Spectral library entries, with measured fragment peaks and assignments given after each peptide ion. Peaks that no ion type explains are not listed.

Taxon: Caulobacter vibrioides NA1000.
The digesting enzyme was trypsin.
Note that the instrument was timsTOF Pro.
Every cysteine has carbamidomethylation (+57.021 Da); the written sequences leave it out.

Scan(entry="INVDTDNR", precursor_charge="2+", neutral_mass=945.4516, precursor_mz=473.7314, data=[
    (228.133, 32, "b2"),
    (272.137, 37, "y2-NH3"),
    (289.160, 343, "y2"),
    (329.146, 26, "internal NVD"),
    (386.179, 23, "y3-H2O"),
    (404.186, 50, "y3"),
    (464.729, 26, "p-H2O++"),
    (505.234, 530, "y4"),
    (602.251, 118, "y5-H2O"),
    (603.236, 87, "y5-NH3"),
    (620.262, 864, "y5"),
    (719.329, 999, "y6"),
    (816.349, 253, "y7-NH3"),
    (833.372, 943, "y7")
])
Probability correct: 0.99